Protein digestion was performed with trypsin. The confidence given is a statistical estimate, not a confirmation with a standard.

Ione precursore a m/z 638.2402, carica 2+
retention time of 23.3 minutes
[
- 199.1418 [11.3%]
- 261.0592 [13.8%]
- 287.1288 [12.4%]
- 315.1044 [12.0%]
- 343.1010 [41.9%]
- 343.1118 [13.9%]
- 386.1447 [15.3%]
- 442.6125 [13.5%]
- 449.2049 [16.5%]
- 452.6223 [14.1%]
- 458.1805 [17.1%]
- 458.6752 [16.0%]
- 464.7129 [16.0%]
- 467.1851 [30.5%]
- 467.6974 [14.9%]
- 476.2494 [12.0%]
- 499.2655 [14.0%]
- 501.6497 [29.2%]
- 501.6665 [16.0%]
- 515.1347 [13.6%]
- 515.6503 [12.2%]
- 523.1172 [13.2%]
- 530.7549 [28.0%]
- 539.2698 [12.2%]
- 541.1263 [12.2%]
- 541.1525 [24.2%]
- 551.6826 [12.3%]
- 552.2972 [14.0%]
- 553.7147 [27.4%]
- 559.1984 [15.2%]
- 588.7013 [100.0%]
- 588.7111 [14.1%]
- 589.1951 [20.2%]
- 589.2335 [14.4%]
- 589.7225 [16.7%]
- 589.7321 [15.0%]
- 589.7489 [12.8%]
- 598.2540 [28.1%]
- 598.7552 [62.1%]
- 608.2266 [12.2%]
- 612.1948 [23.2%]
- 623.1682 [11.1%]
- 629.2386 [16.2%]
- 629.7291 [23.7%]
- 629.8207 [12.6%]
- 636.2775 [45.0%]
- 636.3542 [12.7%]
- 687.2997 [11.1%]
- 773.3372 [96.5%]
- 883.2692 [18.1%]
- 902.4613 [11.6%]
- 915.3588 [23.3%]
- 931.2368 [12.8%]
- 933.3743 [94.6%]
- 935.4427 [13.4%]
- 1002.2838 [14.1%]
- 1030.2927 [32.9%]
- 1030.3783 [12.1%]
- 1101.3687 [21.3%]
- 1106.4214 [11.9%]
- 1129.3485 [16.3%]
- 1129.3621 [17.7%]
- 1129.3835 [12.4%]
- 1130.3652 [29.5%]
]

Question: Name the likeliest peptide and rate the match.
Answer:
1) VY(ph)C(cam)HY(ph)FVK (prob. 99%)

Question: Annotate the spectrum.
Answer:
m/z 343.1010: b2
m/z 458.6752: y6-NH3(2+)
m/z 467.1851: y6(2+)
m/z 515.6503: b6(2+)
m/z 541.1263: internal-Y(ph)C(cam)H
m/z 588.7013: y7(2+)
m/z 629.7291: parent-NH3(2+)
m/z 636.2775: y4
m/z 773.3372: y5
m/z 933.3743: y6
m/z 1030.2927: b6
m/z 1101.3687: a7
m/z 1129.3621: b7

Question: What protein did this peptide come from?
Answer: Large ribosomal subunit protein uL22m (MRPL22, Q9NWU5), residues 164 to 171.

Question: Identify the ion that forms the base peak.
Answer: Ion: y7(2+). m/z: 588.7013. Corresponds to the last 7 residues (YCHYFVK), charge 2+.

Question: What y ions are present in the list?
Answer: y4, y5, y6 and y7.